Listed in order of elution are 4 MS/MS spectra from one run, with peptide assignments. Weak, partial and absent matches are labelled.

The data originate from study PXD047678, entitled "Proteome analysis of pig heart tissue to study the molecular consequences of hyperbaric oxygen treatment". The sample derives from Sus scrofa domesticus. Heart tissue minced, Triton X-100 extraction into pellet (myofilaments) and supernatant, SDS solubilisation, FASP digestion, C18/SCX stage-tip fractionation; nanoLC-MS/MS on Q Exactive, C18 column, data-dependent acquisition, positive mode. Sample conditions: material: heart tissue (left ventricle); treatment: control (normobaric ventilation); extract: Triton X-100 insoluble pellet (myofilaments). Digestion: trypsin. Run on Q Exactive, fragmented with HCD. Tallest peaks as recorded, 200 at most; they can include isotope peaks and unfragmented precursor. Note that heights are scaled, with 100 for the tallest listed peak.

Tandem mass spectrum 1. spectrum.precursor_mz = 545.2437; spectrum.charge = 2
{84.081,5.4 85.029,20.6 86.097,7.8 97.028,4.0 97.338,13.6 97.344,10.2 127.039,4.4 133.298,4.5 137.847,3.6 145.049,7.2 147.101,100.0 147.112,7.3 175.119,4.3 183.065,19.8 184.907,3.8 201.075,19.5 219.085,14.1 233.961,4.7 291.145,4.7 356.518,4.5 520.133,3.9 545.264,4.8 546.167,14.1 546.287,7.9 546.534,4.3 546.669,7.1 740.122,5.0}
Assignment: not identified

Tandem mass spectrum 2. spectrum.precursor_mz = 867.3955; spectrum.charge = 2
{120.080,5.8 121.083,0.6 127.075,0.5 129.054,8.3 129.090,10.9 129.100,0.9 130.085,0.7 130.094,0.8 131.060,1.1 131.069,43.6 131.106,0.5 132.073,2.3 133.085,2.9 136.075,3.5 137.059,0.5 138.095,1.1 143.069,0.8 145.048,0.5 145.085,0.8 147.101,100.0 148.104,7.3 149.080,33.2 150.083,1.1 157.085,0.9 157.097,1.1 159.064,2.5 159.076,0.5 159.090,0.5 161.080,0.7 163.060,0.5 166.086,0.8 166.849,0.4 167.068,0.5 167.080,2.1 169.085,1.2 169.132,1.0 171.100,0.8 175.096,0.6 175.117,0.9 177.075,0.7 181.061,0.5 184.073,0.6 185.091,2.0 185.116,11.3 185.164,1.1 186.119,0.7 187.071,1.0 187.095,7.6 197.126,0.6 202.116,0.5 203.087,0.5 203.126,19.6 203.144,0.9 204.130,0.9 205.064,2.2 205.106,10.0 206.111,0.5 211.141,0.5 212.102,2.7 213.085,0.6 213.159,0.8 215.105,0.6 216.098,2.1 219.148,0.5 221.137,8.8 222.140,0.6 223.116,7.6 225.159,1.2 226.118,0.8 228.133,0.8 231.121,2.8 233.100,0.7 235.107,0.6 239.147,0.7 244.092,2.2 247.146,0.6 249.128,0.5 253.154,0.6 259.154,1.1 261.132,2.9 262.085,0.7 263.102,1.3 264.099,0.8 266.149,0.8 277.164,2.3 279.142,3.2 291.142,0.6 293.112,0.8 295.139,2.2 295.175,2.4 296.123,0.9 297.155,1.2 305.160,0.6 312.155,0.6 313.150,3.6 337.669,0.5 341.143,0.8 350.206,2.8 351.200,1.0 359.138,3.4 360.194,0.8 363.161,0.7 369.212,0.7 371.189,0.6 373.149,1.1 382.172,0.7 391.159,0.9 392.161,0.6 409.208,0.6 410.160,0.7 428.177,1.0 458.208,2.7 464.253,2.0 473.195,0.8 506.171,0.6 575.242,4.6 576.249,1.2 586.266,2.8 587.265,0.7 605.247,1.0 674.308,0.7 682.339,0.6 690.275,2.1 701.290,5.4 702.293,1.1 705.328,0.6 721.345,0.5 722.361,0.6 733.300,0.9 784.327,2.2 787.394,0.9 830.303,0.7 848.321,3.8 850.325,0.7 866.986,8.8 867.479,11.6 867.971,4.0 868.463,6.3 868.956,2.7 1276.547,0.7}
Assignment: unknown

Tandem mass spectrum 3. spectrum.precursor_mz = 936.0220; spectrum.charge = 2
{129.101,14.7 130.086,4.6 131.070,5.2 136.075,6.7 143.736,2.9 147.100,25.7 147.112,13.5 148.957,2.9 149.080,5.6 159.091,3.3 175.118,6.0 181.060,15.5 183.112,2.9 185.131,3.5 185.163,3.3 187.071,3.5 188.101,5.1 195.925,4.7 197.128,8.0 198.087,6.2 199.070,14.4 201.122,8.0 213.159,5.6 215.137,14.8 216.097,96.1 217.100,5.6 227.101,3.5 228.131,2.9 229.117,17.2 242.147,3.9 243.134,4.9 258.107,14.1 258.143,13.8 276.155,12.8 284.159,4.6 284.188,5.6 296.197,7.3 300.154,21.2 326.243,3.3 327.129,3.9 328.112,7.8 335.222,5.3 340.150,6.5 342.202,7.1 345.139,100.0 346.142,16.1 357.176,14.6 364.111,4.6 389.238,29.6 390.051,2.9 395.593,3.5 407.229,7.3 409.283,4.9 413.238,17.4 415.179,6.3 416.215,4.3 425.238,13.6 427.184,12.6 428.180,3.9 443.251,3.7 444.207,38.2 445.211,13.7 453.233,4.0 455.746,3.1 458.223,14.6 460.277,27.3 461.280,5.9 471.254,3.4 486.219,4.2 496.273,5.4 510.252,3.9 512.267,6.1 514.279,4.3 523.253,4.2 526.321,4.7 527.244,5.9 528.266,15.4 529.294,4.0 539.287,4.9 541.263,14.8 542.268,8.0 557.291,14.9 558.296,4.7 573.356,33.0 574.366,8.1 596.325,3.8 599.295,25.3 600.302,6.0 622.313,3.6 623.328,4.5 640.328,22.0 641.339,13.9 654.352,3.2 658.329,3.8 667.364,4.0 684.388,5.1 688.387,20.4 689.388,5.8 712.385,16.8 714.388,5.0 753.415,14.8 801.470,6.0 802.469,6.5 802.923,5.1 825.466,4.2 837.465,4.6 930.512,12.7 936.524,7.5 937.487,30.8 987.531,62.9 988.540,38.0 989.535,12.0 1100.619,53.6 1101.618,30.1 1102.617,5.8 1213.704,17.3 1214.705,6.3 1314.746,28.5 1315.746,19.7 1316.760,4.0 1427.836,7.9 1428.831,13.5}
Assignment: not identified

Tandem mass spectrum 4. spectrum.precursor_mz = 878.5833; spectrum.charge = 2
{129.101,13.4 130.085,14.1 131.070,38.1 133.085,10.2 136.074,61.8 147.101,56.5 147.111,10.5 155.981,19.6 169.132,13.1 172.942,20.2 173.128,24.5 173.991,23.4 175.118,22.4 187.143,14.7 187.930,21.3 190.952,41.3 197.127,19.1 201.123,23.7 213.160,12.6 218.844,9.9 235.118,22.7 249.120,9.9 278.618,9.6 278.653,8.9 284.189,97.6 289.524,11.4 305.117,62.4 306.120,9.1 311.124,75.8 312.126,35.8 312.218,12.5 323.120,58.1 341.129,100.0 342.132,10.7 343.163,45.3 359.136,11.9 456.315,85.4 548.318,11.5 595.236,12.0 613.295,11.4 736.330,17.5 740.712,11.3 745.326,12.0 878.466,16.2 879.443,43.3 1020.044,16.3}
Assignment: no reliable match